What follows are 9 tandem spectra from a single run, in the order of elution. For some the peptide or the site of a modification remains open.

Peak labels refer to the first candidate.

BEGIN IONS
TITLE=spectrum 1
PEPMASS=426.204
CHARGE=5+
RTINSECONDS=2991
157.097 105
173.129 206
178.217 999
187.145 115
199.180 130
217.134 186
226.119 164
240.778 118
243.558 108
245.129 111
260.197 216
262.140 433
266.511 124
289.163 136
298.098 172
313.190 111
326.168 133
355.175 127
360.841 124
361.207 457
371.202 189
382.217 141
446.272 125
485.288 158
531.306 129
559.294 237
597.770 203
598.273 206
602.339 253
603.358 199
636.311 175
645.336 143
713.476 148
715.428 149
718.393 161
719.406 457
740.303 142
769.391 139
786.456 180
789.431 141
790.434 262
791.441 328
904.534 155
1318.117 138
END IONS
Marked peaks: 262.140: y2 +DK, 361.207: y3 +V, 298.098: b2 +HC[Carbamidomethyl], 597.770: b9++, 598.273: b9++ isotope
First choice: HC[Carbamidomethyl]EHTK[GG]SLSPFNDVVDK
Reliability: 90%
Close rivals: none

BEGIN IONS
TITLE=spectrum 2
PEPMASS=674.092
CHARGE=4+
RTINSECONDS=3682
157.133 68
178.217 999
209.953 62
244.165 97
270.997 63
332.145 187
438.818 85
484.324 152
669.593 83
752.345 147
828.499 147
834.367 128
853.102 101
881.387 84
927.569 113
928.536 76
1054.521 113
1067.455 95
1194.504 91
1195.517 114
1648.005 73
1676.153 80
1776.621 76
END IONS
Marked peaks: 484.324: y4, 828.499: y7 +DKT, 927.569: y8 +V, 332.145: b7+++, 834.367: b13++, 669.593: prec-H2O++++
First choice: HC[Carbamidomethyl]EHTK[GG]SLSPFNDVVDKTPVIR
Reliability: 60%
Close rivals: something unlisted (40%)

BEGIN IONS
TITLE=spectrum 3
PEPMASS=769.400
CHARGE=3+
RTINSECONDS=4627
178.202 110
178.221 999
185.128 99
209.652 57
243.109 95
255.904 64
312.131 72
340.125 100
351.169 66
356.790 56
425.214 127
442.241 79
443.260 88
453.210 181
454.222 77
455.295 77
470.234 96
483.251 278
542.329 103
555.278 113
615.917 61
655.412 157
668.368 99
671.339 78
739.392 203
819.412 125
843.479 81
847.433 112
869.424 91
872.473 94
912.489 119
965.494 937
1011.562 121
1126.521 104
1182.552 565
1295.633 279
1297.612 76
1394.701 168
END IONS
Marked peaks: 454.222: y4, 555.278: y5 +T, 668.368: y6 +L, 739.392: y7 +A, 965.494: y9 +PE, 483.251: y9++, 1182.552: y11 +GC[Carbamidomethyl], 1295.633: y12 +L, 1394.701: y13 +V, 243.109: b4, 470.234: b6 +NI, 912.489: b9 +SLK[GG], 1011.562: b10 +V, 671.339: b13++ +LGC[Carbamidomethyl], 340.125: b5-NH3, 453.210: b6-NH3, 442.241: a6, 185.128: internal AL, 443.260: internal SLK[GG], 455.295: internal LK[GG]V, 542.329: internal SLK[GG]V
First choice: GGAGNISLK[GG]VLGC[Carbamidomethyl]PEALTGSYK
Reliability: 90%
Close rivals: none

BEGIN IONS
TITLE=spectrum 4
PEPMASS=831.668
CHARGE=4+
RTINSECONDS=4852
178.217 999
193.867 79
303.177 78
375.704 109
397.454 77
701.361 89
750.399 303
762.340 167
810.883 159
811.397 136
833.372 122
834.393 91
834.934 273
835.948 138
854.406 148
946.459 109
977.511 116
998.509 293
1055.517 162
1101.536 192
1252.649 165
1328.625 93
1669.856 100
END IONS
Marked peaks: 750.399: y6, 375.704: y6++, 977.511: y8 +NL, 1252.649: y11 +GFA, 834.934: y15++, 998.509: y18++ +PET, 1055.517: y19++ +N, 1101.536: b8, 701.361: internal PTQFIN
First choice: [Acetyl]-SK[GG]QQPTQFINPETPGYVGFANLPNQVHR
Reliability: 90%
Close rivals: none

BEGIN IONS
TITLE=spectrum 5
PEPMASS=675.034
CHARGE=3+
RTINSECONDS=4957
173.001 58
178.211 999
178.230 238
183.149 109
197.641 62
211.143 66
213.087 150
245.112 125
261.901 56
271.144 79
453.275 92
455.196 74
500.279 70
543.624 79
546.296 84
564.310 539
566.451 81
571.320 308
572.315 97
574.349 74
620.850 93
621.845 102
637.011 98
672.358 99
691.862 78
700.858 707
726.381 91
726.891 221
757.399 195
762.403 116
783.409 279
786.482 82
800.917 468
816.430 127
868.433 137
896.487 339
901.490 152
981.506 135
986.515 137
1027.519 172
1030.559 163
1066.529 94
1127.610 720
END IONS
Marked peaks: 786.482: y6, 1030.559: y8 +ED, 1127.610: y9 +P, 564.310: y9++, 620.850: y10++ +L, 726.891: y12++ +PD, 762.403: y13++ +A, 500.279: b4, 571.320: b5 +A, 783.409: b7 +PD, 896.487: b8 +L
First choice: SK[GG]GLAPDLPEDLYHLIK
Reliability: 90%
Close rivals: none

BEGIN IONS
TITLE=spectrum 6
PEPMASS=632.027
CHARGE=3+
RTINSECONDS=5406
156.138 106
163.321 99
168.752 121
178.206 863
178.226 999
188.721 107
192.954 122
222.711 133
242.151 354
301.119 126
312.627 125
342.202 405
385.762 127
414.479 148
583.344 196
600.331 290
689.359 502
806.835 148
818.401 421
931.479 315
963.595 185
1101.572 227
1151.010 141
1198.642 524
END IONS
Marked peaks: 689.359: y6, 818.401: y7 +E, 931.479: y8 +I, 1198.642: y11 +PGI, 242.151: b2 +IQ, 583.344: b5 +LLD, 963.595: b9, 342.202: internal LLD
First choice: IQLLDLPGIIEGAK[GG]DGK
Reliability: 75%
Close rivals: IQLLDLPGIIEGAKDGK[GG] (15%)
The site of the modification is ambiguous.

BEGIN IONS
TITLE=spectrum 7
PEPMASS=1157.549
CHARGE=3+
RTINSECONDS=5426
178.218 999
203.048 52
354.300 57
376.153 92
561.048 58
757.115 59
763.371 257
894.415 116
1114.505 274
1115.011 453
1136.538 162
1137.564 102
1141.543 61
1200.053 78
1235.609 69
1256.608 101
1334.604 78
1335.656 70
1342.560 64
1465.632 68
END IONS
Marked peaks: 763.371: y7, 894.415: y8 +M, 1136.538: y9 +K[GG], 1235.609: y10 +V, 1114.505: y18++, 376.153: b3 +LM[Oxidation]D, 1115.011: y18++ isotope
First choice: LM[Oxidation]DLDVEQLGIPEQEYSC[Carbamidomethyl]VVK[GG]MPSGEFAR
Reliability: 60%
Close rivals: something unlisted (40%)

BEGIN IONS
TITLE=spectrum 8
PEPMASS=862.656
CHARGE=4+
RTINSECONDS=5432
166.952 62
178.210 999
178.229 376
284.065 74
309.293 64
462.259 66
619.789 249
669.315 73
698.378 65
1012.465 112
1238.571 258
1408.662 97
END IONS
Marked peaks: 1012.465: y8, 1238.571: y10 +PE, 619.789: y10++, 1408.662: y12 +GI
First choice: VSDYEM[Oxidation]K[GG]LMDLDVEQLGIPEQEYSC[Carbamidomethyl]VVK
Reliability: 30%
Close rivals: VSDYEMK[GG]LM[Oxidation]DLDVEQLGIPEQEYSC[Carbamidomethyl]VVK (30%); something unlisted (40%)
The site of the modification is ambiguous.

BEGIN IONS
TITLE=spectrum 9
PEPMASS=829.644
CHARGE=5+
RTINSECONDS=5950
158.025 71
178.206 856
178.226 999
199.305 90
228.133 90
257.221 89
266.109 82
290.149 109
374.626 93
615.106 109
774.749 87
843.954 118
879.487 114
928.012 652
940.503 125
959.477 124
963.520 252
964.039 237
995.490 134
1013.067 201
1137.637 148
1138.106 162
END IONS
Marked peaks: 843.954: y14++, 879.487: y15++ +A, 928.012: y16++ +P, 963.520: y17++ +A, 1013.067: y18++ +V, 290.149: b3 +AAF, 959.477: b20-H2O++, 995.490: b21-NH3++, 228.133: internal LGG
First choice: AAFALGGLGSGFASNREELSALVAPAFAHTSQVLVDK[GG]SLK
Reliability: 50%
Close rivals: AAFALGGLGSGFASNREELSALVAPAFAHTSQVLVDKSLK[GG] (10%); something unlisted (40%)
The site of the modification is ambiguous.

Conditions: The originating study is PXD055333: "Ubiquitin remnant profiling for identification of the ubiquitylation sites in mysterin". Biological source: Homo sapiens. Sample details: strain: HEK293T; material: cells; genotype: mysterin wild type overexpression; extract: K-ε-GG ubiquitin remnant peptide enrichment. Proteolytic enzyme: trypsin. Spectra were acquired by HCD fragmentation; the instrument was Orbitrap Fusion Lumos.